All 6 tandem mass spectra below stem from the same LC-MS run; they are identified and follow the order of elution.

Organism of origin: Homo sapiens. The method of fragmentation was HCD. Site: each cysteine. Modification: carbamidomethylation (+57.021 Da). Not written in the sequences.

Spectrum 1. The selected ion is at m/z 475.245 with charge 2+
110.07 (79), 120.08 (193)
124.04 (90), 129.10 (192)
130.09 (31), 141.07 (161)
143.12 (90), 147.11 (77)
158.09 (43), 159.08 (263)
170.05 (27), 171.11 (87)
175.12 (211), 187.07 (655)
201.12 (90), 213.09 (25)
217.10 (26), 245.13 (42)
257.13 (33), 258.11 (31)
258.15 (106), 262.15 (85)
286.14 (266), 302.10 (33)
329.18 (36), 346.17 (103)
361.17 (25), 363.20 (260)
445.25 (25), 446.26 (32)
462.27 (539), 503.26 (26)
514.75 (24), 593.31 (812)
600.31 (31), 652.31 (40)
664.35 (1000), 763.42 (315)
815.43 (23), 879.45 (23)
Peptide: GEVAMVTSR
P(correct): 0.99
Protein's organism: Homo sapiens
Observed mass: 948.475 Da
Interpreted peaks:
- y6, 664.35
- y5, 593.31
- b2, 187.07
- y4, 462.27
- y7, 763.42
- b3, 286.14
- a2, 159.08
- y3, 363.20
- y1, 175.12
- a3, 258.15
- y3-NH3, 346.17
- internal VA-CO, 143.12
- internal VT, 201.12
- internal VA, 171.11
- y2, 262.15
- y1-NH3, 158.09
- y2-NH3, 245.13
- y4-NH3, 445.25

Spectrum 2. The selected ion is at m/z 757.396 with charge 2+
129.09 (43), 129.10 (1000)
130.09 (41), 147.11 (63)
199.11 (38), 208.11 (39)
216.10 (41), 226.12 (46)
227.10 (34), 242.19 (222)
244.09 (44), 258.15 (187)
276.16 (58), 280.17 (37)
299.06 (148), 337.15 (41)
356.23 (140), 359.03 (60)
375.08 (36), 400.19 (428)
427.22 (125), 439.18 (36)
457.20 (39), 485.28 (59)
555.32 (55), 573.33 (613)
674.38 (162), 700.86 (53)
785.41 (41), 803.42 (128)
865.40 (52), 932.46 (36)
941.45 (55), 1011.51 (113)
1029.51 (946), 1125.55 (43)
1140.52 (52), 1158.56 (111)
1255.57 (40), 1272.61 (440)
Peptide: IKNEPEETPSIEK
P(correct): 0.99
Protein's organism: Homo sapiens
Observed mass: 1512.777 Da
Interpreted peaks:
- y1-H2O, 129.10
- y9, 1029.51
- y5, 573.33
- y11, 1272.61
- b2, 242.19
- y2-H2O, 258.15
- y6, 674.38
- b3, 356.23
- y7, 803.42
- internal PSIE, 427.22
- y9-H2O, 1011.51
- y10, 1158.56
- y1, 147.11
- b4, 485.28
- y2, 276.16
- b8, 941.45
- y5-H2O, 555.32
- y12^2, 700.86
- internal NE, 244.09
- b10, 1125.55
- y7-H2O, 785.41
- y1-NH3, 130.09
- internal NE-CO, 216.10
- y11-NH3, 1255.57
- internal PEET, 457.20
- internal TP, 199.11
- y8, 932.46
- internal EP, 227.10

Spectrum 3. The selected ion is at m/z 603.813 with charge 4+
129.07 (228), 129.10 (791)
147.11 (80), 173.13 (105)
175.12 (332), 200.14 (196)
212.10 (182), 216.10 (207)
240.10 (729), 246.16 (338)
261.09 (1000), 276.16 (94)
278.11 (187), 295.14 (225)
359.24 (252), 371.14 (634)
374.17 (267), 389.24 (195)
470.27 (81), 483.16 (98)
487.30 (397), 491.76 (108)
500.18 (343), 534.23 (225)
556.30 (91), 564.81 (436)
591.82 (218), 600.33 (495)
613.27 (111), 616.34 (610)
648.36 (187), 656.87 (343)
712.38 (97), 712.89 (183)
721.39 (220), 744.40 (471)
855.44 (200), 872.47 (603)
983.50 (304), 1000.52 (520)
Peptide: [Acetyl]-EKQRQQMELAKQQQEQIAR
P(correct): 0.90
Protein's organism: Homo sapiens
Observed mass: 2411.223 Da
Interpreted peaks:
- internal ME, 261.09
- y5, 616.34
- y7, 872.47
- y8, 1000.52
- y10^2, 600.33
- y6, 744.40
- y9^2, 564.81
- y4, 487.30
- y11^2, 656.87
- y2, 246.16
- y1, 175.12
- y8-NH3, 983.50
- internal MEL, 374.17
- y3, 359.24
- y12^2, 721.39
- y10-NH3^2, 591.82
- y7-NH3, 855.44
- internal AK, 200.14
- y11-NH3^2, 648.36
- y12-NH3^2, 712.89
- y8-H2O^2, 491.76
- b5, 712.38
- y9-NH3^2, 556.30
- y4-NH3, 470.27

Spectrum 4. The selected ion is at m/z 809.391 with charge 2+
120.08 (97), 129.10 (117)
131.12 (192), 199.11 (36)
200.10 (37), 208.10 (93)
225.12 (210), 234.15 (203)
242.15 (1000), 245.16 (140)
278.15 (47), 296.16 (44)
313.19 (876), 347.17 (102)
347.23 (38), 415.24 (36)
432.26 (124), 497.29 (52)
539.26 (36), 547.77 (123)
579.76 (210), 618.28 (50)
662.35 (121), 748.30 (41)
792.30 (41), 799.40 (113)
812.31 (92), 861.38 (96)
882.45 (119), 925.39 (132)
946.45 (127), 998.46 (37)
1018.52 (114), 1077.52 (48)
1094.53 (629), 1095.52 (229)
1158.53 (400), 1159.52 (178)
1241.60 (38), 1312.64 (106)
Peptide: LQAFPDM[Oxidation]HNSNISK
P(correct): 0.99
Observed mass: 1616.767 Da
Interpreted peaks:
- b2, 242.15
- b3, 313.19
- y10-CH4SO, 1094.53
- y10, 1158.53
- b2-NH3, 225.12
- y10^2, 579.76
- y2, 234.15
- y8, 946.45
- y10-CH4SO^2, 547.77
- y6, 662.35
- y8-CH4SO, 882.45
- y1-H2O, 129.10
- y7, 799.40
- y12-CH4SO, 1312.64
- internal QAF, 347.17
- Imm-F, 120.08
- b3-NH3, 296.16
- y11-CH4SO, 1241.60
- y3, 347.23
- internal QA, 200.10

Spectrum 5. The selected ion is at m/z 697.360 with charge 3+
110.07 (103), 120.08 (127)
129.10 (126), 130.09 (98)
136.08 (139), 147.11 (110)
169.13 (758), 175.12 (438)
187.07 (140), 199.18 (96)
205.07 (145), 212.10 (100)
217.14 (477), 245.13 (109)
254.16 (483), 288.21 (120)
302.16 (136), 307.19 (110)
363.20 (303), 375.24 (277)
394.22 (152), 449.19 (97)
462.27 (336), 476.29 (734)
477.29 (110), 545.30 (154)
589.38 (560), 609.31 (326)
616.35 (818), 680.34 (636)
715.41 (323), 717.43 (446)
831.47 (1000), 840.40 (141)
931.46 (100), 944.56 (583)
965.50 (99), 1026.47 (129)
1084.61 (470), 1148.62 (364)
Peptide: [Carbamyl]-EKERQLMGMINQLTSLR
P(correct): 0.90
Protein's organism: Homo sapiens
Observed mass: 2089.058 Da
Interpreted peaks:
- y7, 831.47
- y4, 476.29
- y8, 944.56
- y5, 589.38
- y6, 717.43
- y1, 175.12
- y3, 375.24
- internal LMG, 302.16
- y2, 288.21

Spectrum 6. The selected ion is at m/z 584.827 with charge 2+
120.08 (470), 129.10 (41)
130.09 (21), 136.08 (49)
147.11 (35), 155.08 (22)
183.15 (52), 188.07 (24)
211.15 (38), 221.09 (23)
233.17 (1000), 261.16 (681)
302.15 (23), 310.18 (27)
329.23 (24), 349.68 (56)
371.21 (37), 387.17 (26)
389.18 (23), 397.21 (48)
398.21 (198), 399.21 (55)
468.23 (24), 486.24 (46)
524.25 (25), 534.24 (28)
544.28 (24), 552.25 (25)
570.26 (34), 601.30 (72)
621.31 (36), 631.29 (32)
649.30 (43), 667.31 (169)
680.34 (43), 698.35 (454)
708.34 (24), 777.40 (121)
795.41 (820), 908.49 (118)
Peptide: FLLPPGFSYK
P(correct): 0.99
Protein's organism: Homo sapiens
Observed mass: 1167.639 Da
Interpreted peaks:
- a2, 233.17
- y7, 795.41
- b2, 261.16
- Imm-F, 120.08
- y6, 698.35
- y7^2, 398.21
- y7-H2O, 777.40
- y8, 908.49
- y5, 601.30
- y6^2, 349.68
- internal PPGF, 399.21
- internal LP-CO, 183.15
- Imm-Y, 136.08
- y3, 397.21
- internal PPGFS, 486.24
- internal PPGFSY, 649.30
- y6-H2O, 680.34
- y1-H2O, 129.10
- internal LP, 211.15
- y1, 147.11
- y2, 310.18
- internal PGFSY, 552.25
- y4, 544.28
- internal PGFS, 389.18
- internal PGF, 302.15
- internal PG, 155.08
- y1-NH3, 130.09